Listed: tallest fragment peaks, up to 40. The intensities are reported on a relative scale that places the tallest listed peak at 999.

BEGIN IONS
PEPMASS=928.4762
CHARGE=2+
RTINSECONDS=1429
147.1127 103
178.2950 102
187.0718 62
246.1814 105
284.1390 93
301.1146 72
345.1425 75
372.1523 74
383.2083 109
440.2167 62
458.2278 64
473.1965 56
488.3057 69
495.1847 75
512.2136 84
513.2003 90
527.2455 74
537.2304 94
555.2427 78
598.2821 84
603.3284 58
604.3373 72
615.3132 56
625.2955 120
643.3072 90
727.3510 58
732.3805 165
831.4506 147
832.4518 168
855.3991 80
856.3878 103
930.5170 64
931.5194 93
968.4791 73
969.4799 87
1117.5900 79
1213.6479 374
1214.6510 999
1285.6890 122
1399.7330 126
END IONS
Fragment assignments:
* 147.1127 = y1
* 246.1814 = y2
* 488.3057 = y4
* 603.3284 = y5
* 732.3805 = y6
* 831.4506 = y7
* 930.5170 = y8
* 1213.6479 = y10
* 458.2278 = b5
* 643.3072 = b7
* 440.2167 = b5-H2O
* 555.2427 = b6-NH3
* 625.2955 = b7-H2O
* 615.3132 = a7
* 301.1146 = internal GEN
* 345.1425 = internal GTGE
* 372.1523 = internal GENA
* 383.2083 = internal PWV
Proposed sequence: IGTGENAPWVVEDELVK (prob. 0.99)
Modifications: none; Formula: C83H130N20O28; Calculated monoisotopic mass: 1854.9363 Da; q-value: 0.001; Observed mass: 1854.938 Da

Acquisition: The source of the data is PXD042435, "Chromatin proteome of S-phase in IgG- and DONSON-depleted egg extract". The material is from Xenopus laevis. Sample conditions: material: egg extract replicating chromatin; fraction: band 04. Protein cleavage by trypsin. The spectra were recorded on Orbitrap Fusion Lumos.